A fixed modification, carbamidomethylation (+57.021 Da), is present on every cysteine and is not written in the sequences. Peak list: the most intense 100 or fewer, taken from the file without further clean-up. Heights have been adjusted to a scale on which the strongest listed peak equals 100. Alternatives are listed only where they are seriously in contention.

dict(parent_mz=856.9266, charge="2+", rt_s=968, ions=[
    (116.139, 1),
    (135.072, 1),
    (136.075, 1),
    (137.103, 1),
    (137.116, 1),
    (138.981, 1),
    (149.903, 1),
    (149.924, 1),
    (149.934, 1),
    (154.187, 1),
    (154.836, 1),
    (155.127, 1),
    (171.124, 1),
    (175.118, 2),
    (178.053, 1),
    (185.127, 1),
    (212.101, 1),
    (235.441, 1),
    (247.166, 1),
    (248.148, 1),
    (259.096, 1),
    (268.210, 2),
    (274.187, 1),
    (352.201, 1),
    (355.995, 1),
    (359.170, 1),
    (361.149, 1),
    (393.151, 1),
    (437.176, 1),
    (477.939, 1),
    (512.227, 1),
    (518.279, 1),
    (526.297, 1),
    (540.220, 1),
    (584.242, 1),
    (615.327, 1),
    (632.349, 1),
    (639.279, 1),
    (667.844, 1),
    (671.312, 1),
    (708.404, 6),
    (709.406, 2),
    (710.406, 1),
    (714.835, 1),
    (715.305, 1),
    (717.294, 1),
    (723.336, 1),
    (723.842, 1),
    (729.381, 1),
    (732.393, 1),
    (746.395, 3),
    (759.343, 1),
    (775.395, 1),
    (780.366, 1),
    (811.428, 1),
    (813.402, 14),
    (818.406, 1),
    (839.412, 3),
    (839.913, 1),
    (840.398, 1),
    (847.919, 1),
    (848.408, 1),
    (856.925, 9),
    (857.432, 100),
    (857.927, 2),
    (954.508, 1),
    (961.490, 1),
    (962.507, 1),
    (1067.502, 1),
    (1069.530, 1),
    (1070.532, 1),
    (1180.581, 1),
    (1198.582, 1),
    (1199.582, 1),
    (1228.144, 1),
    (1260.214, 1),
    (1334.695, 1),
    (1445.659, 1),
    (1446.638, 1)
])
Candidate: YSQK(+8.01)EDK(+8.01)YEEEIK(+8.01) (99%)
Mods: a heavy SILAC label on K4, a heavy SILAC label on K7 and a heavy SILAC label on K13; Monoisotopic mass: 1711.8367 Da; Error: +1.1 ppm; Bond coverage: 9 of 12; From protein: Tropomyosin alpha-3 chain (TPM3, P06753); Neutral mass: 1711.839 Da
Matched peaks: 856.925 prec²⁺, 268.210 y2, 723.336 b11²⁺, 954.508 y7, 847.919 prec-H2O²⁺, 1334.695 y10, 1198.582 y9, 848.408 prec-NH3²⁺, 136.075 imm. Y, 1445.659 b11, 775.395 y12²⁺, 1069.530 y8, 723.842 b11²⁺+i, 137.116 y1-H2O, 155.127 y1, 1199.582 y9+i, 759.343 b6, 1180.581 y9-H2O, 1070.532 y8+i, 818.406 y6, 667.844 y10²⁺, 526.297 y4, 361.149 b3-H2O

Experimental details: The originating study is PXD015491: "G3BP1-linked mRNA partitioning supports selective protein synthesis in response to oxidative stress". organism=Homo sapiens. Sample conditions: strain: PC-3; material: cells; extract: streptavidin pull-down of APEX-biotinylated proteins; silac mix: light empty-vector APEX control and heavy APEX-G3BP1. The protease here was trypsin. Instrument and fragmentation method: Orbitrap Fusion Lumos, HCD.